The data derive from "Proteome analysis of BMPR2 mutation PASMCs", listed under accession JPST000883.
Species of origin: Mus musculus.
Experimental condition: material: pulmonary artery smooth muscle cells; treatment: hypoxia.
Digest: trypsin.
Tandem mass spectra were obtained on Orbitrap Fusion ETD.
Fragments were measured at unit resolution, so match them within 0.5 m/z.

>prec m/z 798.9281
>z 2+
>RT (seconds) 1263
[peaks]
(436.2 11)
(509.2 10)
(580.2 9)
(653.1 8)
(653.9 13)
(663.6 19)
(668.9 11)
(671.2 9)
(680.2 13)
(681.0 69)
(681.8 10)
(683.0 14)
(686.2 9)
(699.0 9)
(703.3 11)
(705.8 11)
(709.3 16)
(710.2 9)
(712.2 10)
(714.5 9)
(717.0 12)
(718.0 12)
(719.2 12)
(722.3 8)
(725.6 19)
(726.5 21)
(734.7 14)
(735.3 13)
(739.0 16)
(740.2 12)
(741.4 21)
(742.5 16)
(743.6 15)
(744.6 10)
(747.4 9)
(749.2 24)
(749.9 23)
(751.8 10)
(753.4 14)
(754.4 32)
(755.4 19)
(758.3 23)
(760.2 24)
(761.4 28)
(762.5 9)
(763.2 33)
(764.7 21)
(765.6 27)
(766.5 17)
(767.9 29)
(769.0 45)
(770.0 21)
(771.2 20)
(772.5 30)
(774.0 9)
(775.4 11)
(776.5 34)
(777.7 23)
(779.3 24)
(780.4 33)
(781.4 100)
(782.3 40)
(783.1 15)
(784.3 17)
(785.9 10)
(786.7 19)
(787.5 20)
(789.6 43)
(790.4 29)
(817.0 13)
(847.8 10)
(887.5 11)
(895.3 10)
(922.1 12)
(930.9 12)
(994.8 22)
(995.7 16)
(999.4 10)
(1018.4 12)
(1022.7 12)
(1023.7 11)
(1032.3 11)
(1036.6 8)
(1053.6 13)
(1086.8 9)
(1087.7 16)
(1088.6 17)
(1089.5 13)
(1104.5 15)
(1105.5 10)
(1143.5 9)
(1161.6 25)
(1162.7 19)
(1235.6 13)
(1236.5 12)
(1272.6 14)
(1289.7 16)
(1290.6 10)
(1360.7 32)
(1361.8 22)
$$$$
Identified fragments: [(509.2, "y4"), (580.2, "y5 +A"), (709.3, "y6 +E"), (1104.5, "y10"), (1161.6, "y11 +G"), (1289.7, "y12 +Q"), (1360.7, "y13 +A"), (681.0, "y13++"), (436.2, "b4"), (1088.6, "b11"), (1235.6, "b12 +F"), (999.4, "b10-H2O"), (789.6, "p-H2O++"), (710.2, "y6 M+1"), (1089.5, "b11 M+1"), (1105.5, "y10 M+1"), (1162.7, "y11 M+1"), (1236.5, "b12 M+1"), (1290.6, "y12 M+1"), (1361.8, "y13 M+1")]
Peptide candidates:
1) VHAQGPGLKEAFTNK	0.99
PTMs: none
Theoretical neutral mass: 1595.8420 Da
Error: -0.2 ppm
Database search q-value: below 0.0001
From protein: Filamin-B (Flnb, Q80X90)
Residues: 1331-1345
Measured neutral mass: 1595.842 Da